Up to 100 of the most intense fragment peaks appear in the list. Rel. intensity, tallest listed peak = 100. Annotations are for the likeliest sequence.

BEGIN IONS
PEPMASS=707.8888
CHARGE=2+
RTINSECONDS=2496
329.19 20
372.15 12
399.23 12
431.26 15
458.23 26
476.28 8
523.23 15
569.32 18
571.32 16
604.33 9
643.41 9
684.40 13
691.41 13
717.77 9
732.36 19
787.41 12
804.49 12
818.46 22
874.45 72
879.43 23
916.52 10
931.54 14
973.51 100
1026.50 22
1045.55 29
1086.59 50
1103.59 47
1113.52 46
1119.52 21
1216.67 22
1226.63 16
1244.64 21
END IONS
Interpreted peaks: 458.23 y4 | 571.32 y5 | 684.40 y6 | 787.41 y7 | 874.45 y8 | 973.51 y9 | 1086.59 y10 | 329.19 b4
Candidate: AVSAIVSCLLGPER, 99%
Mods: none
Calculated monoisotopic mass: 1413.7650 Da
Precursor error: -1.4 ppm
Intensity explained: 41%
Backbone bonds with an ion: 7 of 13
Neutral mass: 1413.763 Da

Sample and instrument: Sample origin: Arabidopsis thaliana. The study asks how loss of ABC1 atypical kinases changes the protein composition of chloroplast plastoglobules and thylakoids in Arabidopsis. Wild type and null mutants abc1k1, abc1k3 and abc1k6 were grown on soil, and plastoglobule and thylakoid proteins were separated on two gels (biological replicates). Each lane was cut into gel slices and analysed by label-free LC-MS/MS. Conditions of this sample: strain: Col-0; time: 2.5 weeks growth; medium: soil, 16 hour photoperiod. Peptides were generated by digestion with trypsin. MS/MS acquired on Q Exactive.